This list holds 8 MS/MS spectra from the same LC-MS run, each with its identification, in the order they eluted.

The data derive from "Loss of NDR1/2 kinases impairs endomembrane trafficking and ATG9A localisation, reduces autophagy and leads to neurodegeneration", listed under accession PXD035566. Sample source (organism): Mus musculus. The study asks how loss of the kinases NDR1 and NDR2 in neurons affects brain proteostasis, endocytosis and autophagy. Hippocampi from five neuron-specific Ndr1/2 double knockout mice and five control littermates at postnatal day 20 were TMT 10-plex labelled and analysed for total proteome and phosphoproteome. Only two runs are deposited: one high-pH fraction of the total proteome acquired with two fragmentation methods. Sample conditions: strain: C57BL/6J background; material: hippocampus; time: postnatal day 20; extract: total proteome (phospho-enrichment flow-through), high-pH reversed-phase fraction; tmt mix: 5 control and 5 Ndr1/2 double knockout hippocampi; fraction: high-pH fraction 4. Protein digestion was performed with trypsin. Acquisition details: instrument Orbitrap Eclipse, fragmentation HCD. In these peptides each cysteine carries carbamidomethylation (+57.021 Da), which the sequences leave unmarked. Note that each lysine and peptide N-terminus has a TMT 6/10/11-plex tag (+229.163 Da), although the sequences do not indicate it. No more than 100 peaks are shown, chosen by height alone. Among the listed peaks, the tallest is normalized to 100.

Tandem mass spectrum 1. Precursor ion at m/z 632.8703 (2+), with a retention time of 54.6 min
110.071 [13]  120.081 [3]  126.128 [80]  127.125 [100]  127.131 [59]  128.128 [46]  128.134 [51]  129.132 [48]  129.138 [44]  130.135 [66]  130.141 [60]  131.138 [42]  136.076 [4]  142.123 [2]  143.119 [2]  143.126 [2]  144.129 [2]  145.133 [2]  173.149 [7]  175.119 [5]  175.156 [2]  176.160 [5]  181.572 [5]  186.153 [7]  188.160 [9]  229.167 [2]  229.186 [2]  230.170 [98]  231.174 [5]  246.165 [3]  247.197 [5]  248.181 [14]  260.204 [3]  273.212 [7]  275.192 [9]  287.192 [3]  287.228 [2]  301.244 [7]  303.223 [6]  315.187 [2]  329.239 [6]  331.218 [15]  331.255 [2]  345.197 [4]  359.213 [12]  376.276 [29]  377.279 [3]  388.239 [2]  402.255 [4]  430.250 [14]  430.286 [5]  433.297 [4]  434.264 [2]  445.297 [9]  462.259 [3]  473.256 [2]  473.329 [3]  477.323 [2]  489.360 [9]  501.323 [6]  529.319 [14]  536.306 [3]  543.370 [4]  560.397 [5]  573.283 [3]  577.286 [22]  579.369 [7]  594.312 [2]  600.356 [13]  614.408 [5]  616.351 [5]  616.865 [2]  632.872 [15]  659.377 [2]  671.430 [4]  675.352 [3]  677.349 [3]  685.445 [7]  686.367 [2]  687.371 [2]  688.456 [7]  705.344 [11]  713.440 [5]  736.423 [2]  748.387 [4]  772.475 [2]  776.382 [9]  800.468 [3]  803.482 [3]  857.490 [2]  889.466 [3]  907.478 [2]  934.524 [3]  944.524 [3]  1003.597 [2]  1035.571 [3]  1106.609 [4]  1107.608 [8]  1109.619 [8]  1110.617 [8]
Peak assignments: tag reporter = 126.128 | tag reporter = 127.125 | tag reporter = 127.131 | tag reporter = 128.128 | tag reporter = 128.134 | tag reporter = 129.132 | tag reporter = 129.138 | tag reporter = 130.135 | tag reporter = 130.141 | tag reporter = 131.138 | tag ion = 230.170 | tag ion+i = 231.174 | a1 = 303.223 | b1 = 331.218 | y1 = 376.276 | y1+i = 377.279 | a2 = 434.264 | b2 = 462.259 | y2 = 489.360 | y3-NH3 = 543.370 | y3 = 560.397 | b3 = 577.286 | prec^2 = 632.872 | y4-NH3 = 671.430 | a4 = 677.349 | y4 = 688.456 | b4 = 705.344 | a5 = 748.387 | b5 = 776.382 | y5 = 803.482 | b6 = 889.466 | y6 = 934.524
Leading candidate: TMDQALK (prob. 0.99)
Elemental formula: C49[13C]8H99N11[15N]2O16S
Error: -0.2 ppm
Backbone bonds with an ion: 6 of 6
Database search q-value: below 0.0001

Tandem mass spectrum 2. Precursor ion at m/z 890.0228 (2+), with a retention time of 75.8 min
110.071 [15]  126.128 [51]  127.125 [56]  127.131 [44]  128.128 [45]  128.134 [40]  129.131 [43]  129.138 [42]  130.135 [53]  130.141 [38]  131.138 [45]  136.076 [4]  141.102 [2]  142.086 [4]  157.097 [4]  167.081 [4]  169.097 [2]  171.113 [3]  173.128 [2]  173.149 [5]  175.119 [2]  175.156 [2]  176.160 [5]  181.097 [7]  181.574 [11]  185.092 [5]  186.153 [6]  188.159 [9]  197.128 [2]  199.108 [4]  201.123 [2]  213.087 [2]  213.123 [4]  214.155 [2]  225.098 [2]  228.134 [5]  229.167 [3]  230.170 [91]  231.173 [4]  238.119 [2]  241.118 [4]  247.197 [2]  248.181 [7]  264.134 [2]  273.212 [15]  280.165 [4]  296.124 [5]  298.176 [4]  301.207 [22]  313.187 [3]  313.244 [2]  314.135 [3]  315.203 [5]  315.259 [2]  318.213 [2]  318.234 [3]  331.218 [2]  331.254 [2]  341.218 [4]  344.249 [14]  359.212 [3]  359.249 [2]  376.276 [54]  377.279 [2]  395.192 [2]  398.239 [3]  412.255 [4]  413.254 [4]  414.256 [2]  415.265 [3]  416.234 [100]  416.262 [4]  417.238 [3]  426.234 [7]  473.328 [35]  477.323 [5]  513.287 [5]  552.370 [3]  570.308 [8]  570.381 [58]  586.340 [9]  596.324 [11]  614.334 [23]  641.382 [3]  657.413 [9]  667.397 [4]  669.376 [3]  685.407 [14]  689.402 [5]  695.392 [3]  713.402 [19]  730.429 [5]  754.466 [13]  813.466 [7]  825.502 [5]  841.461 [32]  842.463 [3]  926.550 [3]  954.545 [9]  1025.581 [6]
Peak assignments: tag reporter = 126.128 | tag reporter = 127.125 | tag reporter = 127.131 | tag reporter = 128.128 | tag reporter = 128.134 | tag reporter = 129.131 | tag reporter = 129.138 | tag reporter = 130.135 | tag reporter = 130.141 | tag reporter = 131.138 | internal-AP-CO = 141.102 | internal-PS-CO = 157.097 | internal-PS-H2O = 167.081 | internal-AP = 169.097 | internal-PT-CO = 171.113 | internal-TV-CO = 173.128 | internal-PT-H2O = 181.097 | internal-PS = 185.092 | internal-PT = 199.108 | internal-TV = 201.123 | internal-DP = 213.087 | internal-VQ = 228.134 | tag ion = 230.170 | tag ion+i = 231.173 | a1 = 273.212 | internal-PTV-H2O = 280.165 | internal-DPT-H2O = 296.124 | internal-PTV = 298.176 | b1 = 301.207 | internal-QLA = 313.187 | internal-DPT = 314.135 | internal-VQL = 341.218 | y1-NH3 = 359.249 | y1 = 376.276 | y1+i = 377.279 | internal-VQLA = 412.255 | b2 = 416.234 | b2+i = 417.238 | internal-PTVQ = 426.234 | y2 = 473.328 | b3 = 513.287 | y3-H2O = 552.370 | y3 = 570.381 | a4 = 586.340 | b4-H2O = 596.324 | b4 = 614.334 | y4 = 657.413 | a5 = 685.407 | b5-H2O = 695.392 | b5 = 713.402 | y5 = 754.466 | a6 = 813.466 | y6 = 825.502 | b6 = 841.461 | b6+i = 842.463 | a7 = 926.550 | b7 = 954.545 | b8 = 1025.581
Leading candidate: ADPTVQLAPSPPK (prob. 0.99)
Elemental formula: C75[13C]8H137N17[15N]2O23
Error: -1.9 ppm
Backbone bonds with an ion: 12 of 12
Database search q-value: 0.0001

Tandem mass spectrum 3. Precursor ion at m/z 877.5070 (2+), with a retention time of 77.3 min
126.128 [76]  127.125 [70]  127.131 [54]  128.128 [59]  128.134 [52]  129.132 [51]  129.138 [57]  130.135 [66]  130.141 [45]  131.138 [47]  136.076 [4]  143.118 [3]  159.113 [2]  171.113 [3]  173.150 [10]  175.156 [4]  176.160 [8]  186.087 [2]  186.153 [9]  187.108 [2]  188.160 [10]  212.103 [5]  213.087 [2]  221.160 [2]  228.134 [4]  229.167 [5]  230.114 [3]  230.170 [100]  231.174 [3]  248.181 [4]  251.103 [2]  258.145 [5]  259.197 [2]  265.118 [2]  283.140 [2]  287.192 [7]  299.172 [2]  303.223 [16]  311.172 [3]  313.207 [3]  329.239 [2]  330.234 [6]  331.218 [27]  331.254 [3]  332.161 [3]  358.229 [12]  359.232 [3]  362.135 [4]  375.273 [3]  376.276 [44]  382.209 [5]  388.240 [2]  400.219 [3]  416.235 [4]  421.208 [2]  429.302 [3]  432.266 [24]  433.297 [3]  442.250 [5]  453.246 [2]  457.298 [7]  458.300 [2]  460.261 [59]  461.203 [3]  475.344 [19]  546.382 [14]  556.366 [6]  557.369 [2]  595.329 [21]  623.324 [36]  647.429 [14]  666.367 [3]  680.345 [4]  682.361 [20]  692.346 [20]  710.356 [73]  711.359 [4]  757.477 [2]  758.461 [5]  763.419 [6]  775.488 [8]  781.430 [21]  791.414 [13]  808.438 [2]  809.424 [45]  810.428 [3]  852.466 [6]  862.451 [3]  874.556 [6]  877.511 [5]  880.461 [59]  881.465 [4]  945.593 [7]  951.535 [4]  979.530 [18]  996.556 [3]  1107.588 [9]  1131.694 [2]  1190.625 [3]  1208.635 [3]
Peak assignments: tag reporter = 126.128 | tag reporter = 127.125 | tag reporter = 127.131 | tag reporter = 128.128 | tag reporter = 128.134 | tag reporter = 129.132 | tag reporter = 129.138 | tag reporter = 130.135 | tag reporter = 130.141 | tag reporter = 131.138 | immonium Y = 136.076 | internal-VA-CO = 143.118 | internal-SV-CO = 159.113 | internal-VA = 171.113 | internal-SV = 187.108 | internal-QT-H2O = 212.103 | internal-VQ = 228.134 | internal-QT = 230.114 | tag ion = 230.170 | tag ion+i = 231.174 | internal-YS = 251.103 | internal-SVA = 258.145 | internal-AVQ = 299.172 | a1 = 303.223 | b1 = 331.218 | y1 = 376.276 | internal-AVQT = 400.219 | internal-YSVA = 421.208 | a2 = 432.266 | b2-H2O = 442.250 | b2 = 460.261 | y2 = 475.344 | y3 = 546.382 | a3 = 595.329 | b3 = 623.324 | y4 = 647.429 | a4 = 682.361 | b4-H2O = 692.346 | b4 = 710.356 | b4+i = 711.359 | y5-H2O = 757.477 | y5-NH3 = 758.461 | y5 = 775.488 | a5 = 781.430 | b5-H2O = 791.414 | b5 = 809.424 | b5+i = 810.428 | a6 = 852.466 | b6-H2O = 862.451 | y6 = 874.556 | prec^2 = 877.511 | b6 = 880.461 | b6+i = 881.465 | y7 = 945.593 | a7 = 951.535 | b7 = 979.530 | b8 = 1107.588 | y9 = 1131.694 | b9-H2O = 1190.625 | b9 = 1208.635
Leading candidate: TEYSVAVQTAVK (prob. 0.99)
Elemental formula: C73[13C]8H134N16[15N]2O24
Error: -1.9 ppm
Backbone bonds with an ion: 11 of 11
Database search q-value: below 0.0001

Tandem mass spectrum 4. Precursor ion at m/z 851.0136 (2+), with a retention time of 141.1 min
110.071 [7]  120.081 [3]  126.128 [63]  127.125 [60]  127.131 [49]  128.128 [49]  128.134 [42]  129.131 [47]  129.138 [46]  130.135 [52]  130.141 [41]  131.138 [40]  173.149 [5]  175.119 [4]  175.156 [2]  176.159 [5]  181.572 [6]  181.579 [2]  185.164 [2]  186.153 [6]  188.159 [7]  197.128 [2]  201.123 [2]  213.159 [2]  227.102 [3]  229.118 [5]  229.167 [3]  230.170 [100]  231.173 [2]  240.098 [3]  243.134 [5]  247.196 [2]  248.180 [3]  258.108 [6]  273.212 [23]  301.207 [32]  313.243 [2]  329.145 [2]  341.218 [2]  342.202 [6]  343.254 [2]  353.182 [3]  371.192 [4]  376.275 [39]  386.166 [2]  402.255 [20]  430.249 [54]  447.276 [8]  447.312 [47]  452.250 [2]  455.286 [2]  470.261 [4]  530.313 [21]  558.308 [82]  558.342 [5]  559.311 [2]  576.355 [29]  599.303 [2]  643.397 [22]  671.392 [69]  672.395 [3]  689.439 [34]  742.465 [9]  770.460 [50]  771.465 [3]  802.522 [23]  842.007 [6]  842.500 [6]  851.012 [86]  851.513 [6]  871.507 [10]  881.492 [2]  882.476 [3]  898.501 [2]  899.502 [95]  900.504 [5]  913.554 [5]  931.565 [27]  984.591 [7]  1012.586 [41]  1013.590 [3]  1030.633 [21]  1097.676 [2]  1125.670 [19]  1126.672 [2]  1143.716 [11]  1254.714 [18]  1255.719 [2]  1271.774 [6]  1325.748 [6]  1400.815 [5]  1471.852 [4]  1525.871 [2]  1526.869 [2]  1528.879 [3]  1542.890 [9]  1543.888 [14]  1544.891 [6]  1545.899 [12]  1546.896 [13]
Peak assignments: tag reporter = 126.128 | tag reporter = 127.125 | tag reporter = 127.131 | tag reporter = 128.128 | tag reporter = 128.134 | tag reporter = 129.131 | tag reporter = 129.138 | tag reporter = 130.135 | tag reporter = 130.141 | tag reporter = 131.138 | internal-LV-CO = 185.164 | internal-VE-CO = 201.123 | internal-LV = 213.159 | internal-VE = 229.118 | tag ion = 230.170 | tag ion+i = 231.173 | internal-EQ-H2O = 240.098 | internal-EI = 243.134 | internal-EQ = 258.108 | a1 = 273.212 | b1 = 301.207 | internal-QLV = 341.218 | internal-LVE = 342.202 | internal-EQL-H2O = 353.182 | internal-EQL = 371.192 | y1 = 376.275 | a2 = 402.255 | b2 = 430.249 | y2 = 447.312 | internal-LVEI = 455.286 | internal-EQLV = 470.261 | a3 = 530.313 | b3 = 558.308 | y3-H2O = 558.342 | b3+i = 559.311 | y3 = 576.355 | a4 = 643.397 | b4 = 671.392 | b4+i = 672.395 | y4 = 689.439 | a5 = 742.465 | b5 = 770.460 | b5+i = 771.465 | y5 = 802.522 | prec-H2O^2 = 842.007 | prec^2 = 851.012 | prec^2+i = 851.513 | a6 = 871.507 | b6-H2O = 881.492 | b6-NH3 = 882.476 | b6 = 899.502 | b6+i = 900.504 | y6-H2O = 913.554 | y6 = 931.565 | a7 = 984.591 | b7 = 1012.586 | b7+i = 1013.590 | y7 = 1030.633 | a8 = 1097.676 | b8 = 1125.670 | b8+i = 1126.672 | y8 = 1143.716 | b9 = 1254.714 | b9+i = 1255.719 | y9 = 1271.774 | b10 = 1325.748 | y10 = 1400.815
Leading candidate: AEQLVEILEAK (prob. 0.99)
Elemental formula: C71[13C]8H135N15[15N]2O23
Error: +0.0 ppm
Backbone bonds with an ion: 10 of 10
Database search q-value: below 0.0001

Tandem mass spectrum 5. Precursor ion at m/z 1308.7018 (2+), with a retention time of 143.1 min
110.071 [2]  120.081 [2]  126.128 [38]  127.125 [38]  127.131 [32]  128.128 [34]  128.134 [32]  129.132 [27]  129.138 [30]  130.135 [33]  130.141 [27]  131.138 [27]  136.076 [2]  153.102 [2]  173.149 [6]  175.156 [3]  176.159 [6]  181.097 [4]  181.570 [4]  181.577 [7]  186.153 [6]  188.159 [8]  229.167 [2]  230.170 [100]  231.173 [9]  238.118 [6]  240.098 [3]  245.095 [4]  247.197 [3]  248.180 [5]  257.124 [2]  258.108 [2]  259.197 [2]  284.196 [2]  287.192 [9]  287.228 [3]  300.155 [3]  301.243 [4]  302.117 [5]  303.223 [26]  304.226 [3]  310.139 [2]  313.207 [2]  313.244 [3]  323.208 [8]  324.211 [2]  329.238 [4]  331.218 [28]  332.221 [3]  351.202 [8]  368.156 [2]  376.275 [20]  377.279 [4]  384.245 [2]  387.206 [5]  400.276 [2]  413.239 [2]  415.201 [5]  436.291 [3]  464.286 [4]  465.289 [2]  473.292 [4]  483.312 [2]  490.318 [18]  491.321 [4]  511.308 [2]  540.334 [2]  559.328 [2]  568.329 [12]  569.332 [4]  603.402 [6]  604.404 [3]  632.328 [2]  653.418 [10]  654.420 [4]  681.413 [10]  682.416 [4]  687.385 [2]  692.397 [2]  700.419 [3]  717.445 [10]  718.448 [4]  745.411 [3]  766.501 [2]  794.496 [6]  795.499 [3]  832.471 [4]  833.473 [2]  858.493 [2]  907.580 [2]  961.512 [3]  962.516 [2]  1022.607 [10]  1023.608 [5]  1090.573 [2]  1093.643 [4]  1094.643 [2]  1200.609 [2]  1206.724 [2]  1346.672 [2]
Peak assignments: tag reporter = 126.128 | tag reporter = 127.125 | tag reporter = 127.131 | tag reporter = 128.128 | tag reporter = 128.134 | tag reporter = 129.132 | tag reporter = 129.138 | tag reporter = 130.135 | tag reporter = 130.141 | tag reporter = 131.138 | tag ion = 230.170 | tag ion+i = 231.173 | internal-GII = 284.196 | internal-LDA = 300.155 | internal-PM(ox)G = 302.117 | a1 = 303.223 | a1+i = 304.226 | b1 = 331.218 | b1+i = 332.221 | y1 = 376.275 | y1+i = 377.279 | a2 = 400.276 | internal-ILDA = 413.239 | internal-PM(ox)GI = 415.201 | y2-NH3 = 473.292 | y2 = 490.318 | y2+i = 491.321 | b3-CH4SO = 511.308 | b4-CH4SO = 568.329 | b4-CH4SO+i = 569.332 | y3 = 603.402 | y3+i = 604.404 | b4 = 632.328 | b5-CH4SO = 681.413 | b5-CH4SO+i = 682.416 | y4-NH3 = 700.419 | y4 = 717.445 | y4+i = 718.448 | b5 = 745.411 | b6-CH4SO = 794.496 | b6-CH4SO+i = 795.499 | y5 = 832.471 | y5+i = 833.473 | b6 = 858.493 | b7-CH4SO = 907.580 | y6 = 961.512 | y6+i = 962.516 | b8-CH4SO = 1022.607 | b8-CH4SO+i = 1023.608 | b9-CH4SO = 1093.643 | b9-CH4SO+i = 1094.643 | y8-NH3 = 1200.609 | b10-CH4SO = 1206.724 | y9 = 1346.672
Leading candidate: TPM(ox)GIILDALEQQEDNINK (prob. 0.99)
Elemental formula: C107[13C]8H192N26[15N]2O38S
Error: +0.3 ppm
Backbone bonds with an ion: 11 of 18
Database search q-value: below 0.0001

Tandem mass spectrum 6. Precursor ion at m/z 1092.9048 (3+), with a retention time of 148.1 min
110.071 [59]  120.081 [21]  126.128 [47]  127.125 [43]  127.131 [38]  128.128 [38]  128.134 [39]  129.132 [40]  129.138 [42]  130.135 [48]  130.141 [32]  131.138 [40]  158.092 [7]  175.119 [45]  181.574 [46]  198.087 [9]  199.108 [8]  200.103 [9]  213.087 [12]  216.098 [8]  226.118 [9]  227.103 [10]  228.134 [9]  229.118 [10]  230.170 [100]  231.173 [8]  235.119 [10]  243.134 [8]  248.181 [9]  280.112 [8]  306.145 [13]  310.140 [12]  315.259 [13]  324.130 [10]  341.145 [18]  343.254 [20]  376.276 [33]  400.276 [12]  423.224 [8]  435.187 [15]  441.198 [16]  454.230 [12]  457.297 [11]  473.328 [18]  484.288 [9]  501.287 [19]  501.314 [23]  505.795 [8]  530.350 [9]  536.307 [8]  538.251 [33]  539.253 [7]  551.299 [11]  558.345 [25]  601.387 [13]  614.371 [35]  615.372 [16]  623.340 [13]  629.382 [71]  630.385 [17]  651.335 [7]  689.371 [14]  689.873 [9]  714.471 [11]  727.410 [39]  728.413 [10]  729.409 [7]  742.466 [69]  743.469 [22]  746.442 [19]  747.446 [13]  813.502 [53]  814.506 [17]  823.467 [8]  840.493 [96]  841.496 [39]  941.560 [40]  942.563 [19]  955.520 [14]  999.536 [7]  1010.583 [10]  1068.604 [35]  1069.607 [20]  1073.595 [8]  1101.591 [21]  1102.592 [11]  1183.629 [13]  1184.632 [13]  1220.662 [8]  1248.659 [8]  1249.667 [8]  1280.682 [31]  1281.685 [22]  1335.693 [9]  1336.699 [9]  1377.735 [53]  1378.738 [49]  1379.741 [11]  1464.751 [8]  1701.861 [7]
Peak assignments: immonium H = 110.071 | immonium F = 120.081 | tag reporter = 126.128 | tag reporter = 127.125 | tag reporter = 127.131 | tag reporter = 128.128 | tag reporter = 128.134 | tag reporter = 129.132 | tag reporter = 129.138 | tag reporter = 130.135 | tag reporter = 130.141 | tag reporter = 131.138 | y1-NH3 = 158.092 | y1 = 175.119 | internal-SQ-H2O = 198.087 | internal-PE-CO = 199.108 | internal-AQ = 200.103 | internal-PD = 213.087 | internal-SQ = 216.098 | internal-PE = 227.103 | internal-NL = 228.134 | internal-DL = 229.118 | tag ion = 230.170 | tag ion+i = 231.173 | internal-HP = 235.119 | internal-PPD = 310.140 | a1 = 315.259 | internal-GEH = 324.130 | internal-PEN = 341.145 | b1 = 343.254 | b2 = 400.276 | internal-PPDL = 423.224 | internal-PDLD = 441.198 | internal-LPEN = 454.230 | b3 = 457.297 | y4-NH3 = 484.288 | y4 = 501.314 | a4 = 530.350 | internal-PPDLD = 538.251 | internal-PPDLD+i = 539.253 | b4 = 558.345 | a5 = 601.387 | b5 = 629.382 | b5+i = 630.385 | internal-PPDLDL = 651.335 | y12^2 = 689.371 | y12^2+i = 689.873 | a6 = 714.471 | y6 = 727.410 | y6+i = 728.413 | b6 = 742.466 | b6+i = 743.469 | b7 = 813.502 | b7+i = 814.506 | y7-NH3 = 823.467 | y7 = 840.493 | y7+i = 841.496 | b8 = 941.560 | b8+i = 942.563 | y8 = 955.520 | y9 = 1068.604 | y9+i = 1069.607 | a9 = 1073.595 | b9 = 1101.591 | b9+i = 1102.592 | y10 = 1183.629 | y10+i = 1184.632 | a10 = 1220.662 | b10 = 1248.659 | b10+i = 1249.667 | y11 = 1280.682 | y11+i = 1281.685 | b11 = 1335.693 | b11+i = 1336.699 | y12 = 1377.735 | y12+i = 1378.738 | y12+2i = 1379.741
Leading candidate: LGGTALAQCFSQLGEHPPDLDLPENLVR (prob. 0.99)
Elemental formula: C141[13C]4H231N38[15N]O45S
Error: +3.5 ppm
Backbone bonds with an ion: 20 of 27
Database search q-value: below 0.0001

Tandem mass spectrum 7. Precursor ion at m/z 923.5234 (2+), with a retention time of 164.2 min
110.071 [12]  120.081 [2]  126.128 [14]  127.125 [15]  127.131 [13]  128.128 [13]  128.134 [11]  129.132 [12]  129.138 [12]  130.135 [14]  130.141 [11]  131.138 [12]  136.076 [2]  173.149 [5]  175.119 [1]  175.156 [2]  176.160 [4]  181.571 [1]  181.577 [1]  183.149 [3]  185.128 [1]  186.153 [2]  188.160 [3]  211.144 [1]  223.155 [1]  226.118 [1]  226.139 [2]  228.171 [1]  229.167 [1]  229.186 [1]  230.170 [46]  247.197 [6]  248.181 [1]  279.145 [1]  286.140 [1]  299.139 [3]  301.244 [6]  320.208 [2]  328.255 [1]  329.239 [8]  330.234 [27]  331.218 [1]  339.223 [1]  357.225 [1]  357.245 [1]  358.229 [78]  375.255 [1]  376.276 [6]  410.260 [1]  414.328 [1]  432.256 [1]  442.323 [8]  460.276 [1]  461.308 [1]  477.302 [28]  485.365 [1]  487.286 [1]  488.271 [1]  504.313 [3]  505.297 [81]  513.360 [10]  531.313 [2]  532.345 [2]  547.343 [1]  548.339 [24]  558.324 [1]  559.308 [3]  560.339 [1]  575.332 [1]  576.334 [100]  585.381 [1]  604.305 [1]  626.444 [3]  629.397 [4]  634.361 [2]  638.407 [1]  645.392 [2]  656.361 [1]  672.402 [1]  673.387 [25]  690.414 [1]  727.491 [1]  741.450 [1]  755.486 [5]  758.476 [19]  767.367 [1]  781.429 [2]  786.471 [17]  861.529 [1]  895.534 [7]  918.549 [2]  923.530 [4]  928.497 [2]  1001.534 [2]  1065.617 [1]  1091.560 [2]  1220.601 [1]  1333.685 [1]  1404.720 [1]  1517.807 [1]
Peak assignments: immonium F = 120.081 | tag reporter = 126.128 | tag reporter = 127.125 | tag reporter = 127.131 | tag reporter = 128.128 | tag reporter = 128.134 | tag reporter = 129.132 | tag reporter = 129.138 | tag reporter = 130.135 | tag reporter = 130.141 | tag reporter = 131.138 | immonium Y = 136.076 | tag ion = 230.170 | a1 = 301.244 | b1 = 329.239 | y1 = 376.276 | a2 = 414.328 | b2 = 442.323 | a3 = 485.365 | b3 = 513.360 | b4 = 626.444 | y3 = 634.361 | a5 = 727.491 | b5 = 755.486 | y4 = 781.429 | b6 = 918.549 | y5 = 928.497 | b7 = 1065.617 | y6 = 1091.560 | y7 = 1220.601 | y8 = 1333.685 | y9 = 1404.720 | y10 = 1517.807
Leading candidate: VLAIEYFFEEK (prob. 0.90)
Elemental formula: C84[13C]8H138N14[15N]2O23
Error: -0.4 ppm
Backbone bonds with an ion: 9 of 10
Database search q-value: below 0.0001

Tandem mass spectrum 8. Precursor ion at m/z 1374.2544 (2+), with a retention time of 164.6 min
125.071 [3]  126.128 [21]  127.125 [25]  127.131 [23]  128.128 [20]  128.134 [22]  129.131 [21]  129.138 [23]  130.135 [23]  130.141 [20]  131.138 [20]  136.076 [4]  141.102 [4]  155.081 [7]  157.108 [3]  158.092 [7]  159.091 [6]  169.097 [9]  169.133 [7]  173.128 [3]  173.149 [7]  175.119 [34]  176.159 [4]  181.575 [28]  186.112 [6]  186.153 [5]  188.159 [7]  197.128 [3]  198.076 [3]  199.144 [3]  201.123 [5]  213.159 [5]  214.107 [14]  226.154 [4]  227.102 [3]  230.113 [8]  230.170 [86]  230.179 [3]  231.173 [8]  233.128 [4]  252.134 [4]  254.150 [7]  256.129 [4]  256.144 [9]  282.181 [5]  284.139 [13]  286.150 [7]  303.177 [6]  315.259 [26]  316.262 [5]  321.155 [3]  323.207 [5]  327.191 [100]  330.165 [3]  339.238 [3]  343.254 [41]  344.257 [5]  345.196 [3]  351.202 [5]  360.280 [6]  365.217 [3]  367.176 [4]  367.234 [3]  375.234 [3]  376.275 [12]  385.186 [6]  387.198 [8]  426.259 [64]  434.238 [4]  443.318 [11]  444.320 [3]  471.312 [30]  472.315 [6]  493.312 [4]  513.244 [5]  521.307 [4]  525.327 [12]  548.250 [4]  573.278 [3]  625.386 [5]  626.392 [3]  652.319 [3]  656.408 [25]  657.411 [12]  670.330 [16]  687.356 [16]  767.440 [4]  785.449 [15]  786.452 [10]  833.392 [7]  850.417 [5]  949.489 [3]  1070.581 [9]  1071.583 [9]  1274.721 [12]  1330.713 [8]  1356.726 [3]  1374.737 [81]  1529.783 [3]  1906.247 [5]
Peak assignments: tag reporter = 126.128 | tag reporter = 127.125 | tag reporter = 127.131 | tag reporter = 128.128 | tag reporter = 128.134 | tag reporter = 129.131 | tag reporter = 129.138 | tag reporter = 130.135 | tag reporter = 130.141 | tag reporter = 131.138 | y1-H2O = 157.108 | y1-NH3 = 158.092 | y1 = 175.119 | tag ion = 230.170 | tag ion+i = 231.173 | internal-PGP = 252.134 | internal-GPV = 254.150 | internal-PAL = 282.181 | a1 = 315.259 | a1+i = 316.262 | internal-LDT = 330.165 | b1 = 343.254 | b1+i = 344.257 | internal-PGPV = 351.202 | internal-PVGL = 367.234 | y3 = 375.234 | a2 = 443.318 | a2+i = 444.320 | b2 = 471.312 | b2+i = 472.315 | internal-PGPVGL = 521.307 | b4 = 625.386 | b4+i = 626.392 | y6 = 656.408 | y6+i = 657.411 | y7-H2O = 767.440 | y7 = 785.449 | y7+i = 786.452 | y10 = 1070.581 | y10+i = 1071.583
Leading candidate: LQPGPVGLLDTIEDLGDEPALSLR (prob. 0.90)
Elemental formula: C119[13C]4H204N29[15N]O40
Error: -0.5 ppm
Backbone bonds with an ion: 8 of 23
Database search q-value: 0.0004